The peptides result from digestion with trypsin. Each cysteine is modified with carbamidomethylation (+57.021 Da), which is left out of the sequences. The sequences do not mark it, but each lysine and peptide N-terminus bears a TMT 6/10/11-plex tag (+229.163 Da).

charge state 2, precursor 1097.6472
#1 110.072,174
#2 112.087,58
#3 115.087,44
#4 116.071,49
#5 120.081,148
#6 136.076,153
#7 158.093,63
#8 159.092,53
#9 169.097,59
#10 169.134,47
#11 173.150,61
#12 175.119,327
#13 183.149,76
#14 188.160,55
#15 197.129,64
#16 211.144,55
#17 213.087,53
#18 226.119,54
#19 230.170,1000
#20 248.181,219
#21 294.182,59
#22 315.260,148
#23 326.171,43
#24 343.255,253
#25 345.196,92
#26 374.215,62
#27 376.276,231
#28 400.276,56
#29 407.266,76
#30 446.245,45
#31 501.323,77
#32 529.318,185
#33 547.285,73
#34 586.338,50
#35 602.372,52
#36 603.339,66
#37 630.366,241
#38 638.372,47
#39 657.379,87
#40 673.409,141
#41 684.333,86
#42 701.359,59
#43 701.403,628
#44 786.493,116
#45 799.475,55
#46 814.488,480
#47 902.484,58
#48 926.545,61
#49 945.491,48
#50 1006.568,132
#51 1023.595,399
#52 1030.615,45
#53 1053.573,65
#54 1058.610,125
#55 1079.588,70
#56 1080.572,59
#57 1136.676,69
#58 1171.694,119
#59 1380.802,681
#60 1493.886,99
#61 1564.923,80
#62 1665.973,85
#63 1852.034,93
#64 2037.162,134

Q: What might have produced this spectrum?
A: LGETALPFLPPVLTQGVGR 0.99

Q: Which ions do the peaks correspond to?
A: 112.087 [imm R-NH3]; 120.081 [imm F]; 158.093 [y1-NH3]; 169.134 [internal-PV-CO]; 175.119 [y1]; 183.149 [internal-LP-CO]; 197.129 [internal-PV]; 211.144 [internal-LP]; 230.170 [whole tag]; 294.182 [internal-PPV]; 315.260 [a1]; 343.255 [b1]; 400.276 [b2]; 407.266 [internal-LPPV]; 501.323 [a3]; 529.318 [b3]; 602.372 [a4]; 630.366 [b4]; 673.409 [a5]; 701.403 [b5]; 786.493 [a6]; 814.488 [b6]; 926.545 [y9]; 1006.568 [y10-NH3]; 1023.595 [y10]; 1030.615 [a8]; 1058.610 [b8]; 1136.676 [y11]; 1171.694 [b9]; 1380.802 [y13]; 1493.886 [y14]; 1564.923 [y15]; 1665.973 [y16]; 1852.034 [y18]